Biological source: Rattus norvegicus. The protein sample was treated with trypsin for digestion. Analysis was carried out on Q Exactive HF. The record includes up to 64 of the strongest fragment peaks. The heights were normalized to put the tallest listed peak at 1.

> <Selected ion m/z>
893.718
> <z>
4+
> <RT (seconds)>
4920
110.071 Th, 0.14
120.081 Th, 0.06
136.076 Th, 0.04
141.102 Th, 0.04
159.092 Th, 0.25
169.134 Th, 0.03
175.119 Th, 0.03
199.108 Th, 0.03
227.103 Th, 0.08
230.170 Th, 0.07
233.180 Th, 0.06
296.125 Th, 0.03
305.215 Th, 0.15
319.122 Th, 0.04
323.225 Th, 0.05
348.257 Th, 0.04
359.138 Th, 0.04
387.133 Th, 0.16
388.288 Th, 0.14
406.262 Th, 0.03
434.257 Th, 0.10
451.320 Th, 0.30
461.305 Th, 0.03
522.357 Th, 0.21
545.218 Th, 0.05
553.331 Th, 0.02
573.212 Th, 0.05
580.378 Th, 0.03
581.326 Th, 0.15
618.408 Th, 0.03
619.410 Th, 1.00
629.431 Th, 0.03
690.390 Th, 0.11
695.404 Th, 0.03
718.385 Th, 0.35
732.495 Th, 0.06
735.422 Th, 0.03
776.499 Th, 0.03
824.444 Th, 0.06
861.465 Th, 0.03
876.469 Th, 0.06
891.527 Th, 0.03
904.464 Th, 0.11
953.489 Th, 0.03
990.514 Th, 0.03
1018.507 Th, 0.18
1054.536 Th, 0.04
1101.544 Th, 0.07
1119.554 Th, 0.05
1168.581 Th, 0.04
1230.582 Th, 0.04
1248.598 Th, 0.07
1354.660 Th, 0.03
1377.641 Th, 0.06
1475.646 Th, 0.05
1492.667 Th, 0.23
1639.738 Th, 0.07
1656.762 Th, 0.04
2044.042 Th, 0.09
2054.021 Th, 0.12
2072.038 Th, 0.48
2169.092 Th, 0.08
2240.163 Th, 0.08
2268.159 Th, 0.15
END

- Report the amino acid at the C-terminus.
  Lysine (K).

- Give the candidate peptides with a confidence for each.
  (+304.21)-EFHWNTEEDFK(+304.21)PVPEC(+57.02)WIPAK(+304.21) (0.99)

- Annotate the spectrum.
  H immonium (110.07) | F immonium (120.08) | W immonium (159.09) | internal PE-CO (199.11) | internal PE (227.10) | intact tag (305.22) | internal PEC(+57.02) (387.13) | a1 (406.26) | b1 (434.26) | y1 (451.32) | y2 (522.36) | a2 (553.33) | internal PEC(+57.02)W (573.21) | internal FK(+304.21) (580.38) | b2 (581.33) | y3 (619.41) | internal K(+304.21)PV (629.43) | a3 (690.39) | internal DFK(+304.21) (695.40) | b3 (718.39) | y4 (732.50) | internal FK(+304.21)PV (776.50) | internal EDFK(+304.21) (824.44) | a4 (876.47) | b4 (904.46) | a5 (990.51) | b5 (1018.51) | b6-H2O (1101.54) | b6 (1119.55) | b7-H2O (1230.58) | b7 (1248.60) | b8 (1377.64) | b9-NH3 (1475.65) | b9 (1492.67) | b10 (1639.74) | a11 (2044.04) | b11-H2O (2054.02) | b11 (2072.04) | b12 (2169.09) | a13 (2240.16) | b13 (2268.16)

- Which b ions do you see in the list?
  b1, b2, b3, b4, b5, b6, b7, b8, b9, b10, b11, b12 and b13.

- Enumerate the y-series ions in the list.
  y1, y2, y3 and y4.